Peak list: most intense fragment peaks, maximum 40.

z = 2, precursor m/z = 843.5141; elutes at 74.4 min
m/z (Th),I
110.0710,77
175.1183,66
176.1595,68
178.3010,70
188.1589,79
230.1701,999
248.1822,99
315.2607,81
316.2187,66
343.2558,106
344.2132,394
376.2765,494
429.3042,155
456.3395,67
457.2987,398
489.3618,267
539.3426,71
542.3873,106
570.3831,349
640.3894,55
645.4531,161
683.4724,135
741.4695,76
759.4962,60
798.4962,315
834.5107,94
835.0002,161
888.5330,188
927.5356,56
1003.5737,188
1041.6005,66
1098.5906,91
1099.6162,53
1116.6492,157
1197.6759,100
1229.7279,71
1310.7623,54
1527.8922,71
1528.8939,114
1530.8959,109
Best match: [TMT6plex]-NLLLDENGVLK[TMT6plex] (prob. 99%)
Mods: a TMT 6/10/11-plex tag on the N-terminus and a TMT 6/10/11-plex tag on K11
Calculated monoisotopic mass: 1685.0129 Da
Precursor error: +0.4 ppm
Bonds covered: 10 of 10
Specificity: one end was not made by the enzyme
Order not shown by the fragments: none
Marked peaks: {"y1 +K[TMT6plex]": 376.2765, "y2 +L": 489.3618, "y4 +GV": 645.4531, "y5 +N": 759.4962, "y6 +E": 888.5330, "y7 +D": 1003.5737, "y8 +L": 1116.6492, "y9 +L": 1229.7279, "b1 +[TMT6plex]-N": 344.2132, "b2 +L": 457.2987, "b3 +L": 570.3831, "b4 +L": 683.4724, "b5 +D": 798.4962, "b6 +E": 927.5356, "b8 +NG": 1098.5906, "b9 +V": 1197.6759, "b10 +L": 1310.7623, "y8-NH3": 1099.6162, "a1": 316.2187, "a2": 429.3042, "a3": 542.3873, "prec-H2O^2+": 834.5107, "prec-NH3^2+": 835.0002, "intact tag": 230.1701}

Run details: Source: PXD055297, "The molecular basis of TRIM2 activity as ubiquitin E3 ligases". Species listed for the study: Homo sapiens and Mus musculus. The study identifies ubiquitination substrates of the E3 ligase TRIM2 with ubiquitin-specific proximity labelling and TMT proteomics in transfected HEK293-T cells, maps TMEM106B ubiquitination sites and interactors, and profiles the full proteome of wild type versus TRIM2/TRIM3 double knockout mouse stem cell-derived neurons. The sample: method: TMT isobaric labelling, high pH reversed-phase fractionation, nanoLC-MS/MS DDA; fraction: fraction 3. Enzyme: trypsin. Fragmentation method: HCD.